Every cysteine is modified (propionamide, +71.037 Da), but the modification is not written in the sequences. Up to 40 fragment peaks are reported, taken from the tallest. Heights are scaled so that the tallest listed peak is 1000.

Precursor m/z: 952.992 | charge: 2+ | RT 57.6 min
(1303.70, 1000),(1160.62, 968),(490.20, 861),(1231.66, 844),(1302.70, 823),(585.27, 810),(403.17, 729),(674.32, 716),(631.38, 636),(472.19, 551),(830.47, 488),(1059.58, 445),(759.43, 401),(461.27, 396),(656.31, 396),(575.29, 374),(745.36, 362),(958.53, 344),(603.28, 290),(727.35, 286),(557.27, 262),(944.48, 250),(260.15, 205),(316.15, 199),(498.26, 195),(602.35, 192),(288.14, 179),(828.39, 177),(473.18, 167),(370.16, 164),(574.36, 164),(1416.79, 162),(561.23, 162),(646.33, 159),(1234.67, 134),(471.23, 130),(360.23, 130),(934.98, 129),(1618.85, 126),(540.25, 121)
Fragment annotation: y3 +NVK at 360.23, y4 +T at 461.27, y5 +L at 574.36, y6 +G at 631.38, y7 +Q at 759.43, y8 +A at 830.47, y9 +Q at 958.53, y10 +T at 1059.58, y11 +T at 1160.62, y12 +A at 1231.66, y13 +A at 1302.70, b2 +CL at 288.14, b3 +D at 403.17, b4 +S at 490.20, b5 +I at 603.28, b6 +A at 674.32, b7 +A at 745.36, b4-H2O at 472.19, b5-H2O at 585.27, b6-H2O at 656.31, b7-H2O at 727.35, b8-H2O at 828.39, a2 at 260.15, a5 at 575.29, a6 at 646.33, precursor-NH3^2 at 944.48, internal LDS at 316.15, y13 iso1 at 1303.70
Peptide candidates:
1. CLDSIAATTQAQGLTNVK	very strong, 99%
Elemental formula: C79H137N23O29S
Share of listed intensity explained: 87%
Cleavages seen: 14 of 17
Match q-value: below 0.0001
From protein: Methyltransferase-like 26 (METTL26, Q96S19)
Protein's organism: Homo sapiens
Neutral mass: 1903.969 Da
Stretches of unproven order: C1-L2, N16-K18

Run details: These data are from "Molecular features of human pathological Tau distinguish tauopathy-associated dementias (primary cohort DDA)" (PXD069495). Taxon: Homo sapiens. The sample: material: cerebral cortex; clinical group: chronic traumatic encephalopathy; extract: sarkosyl-insoluble fraction. Proteins were proteolysed with trypsin. Instrument: timsTOF Pro.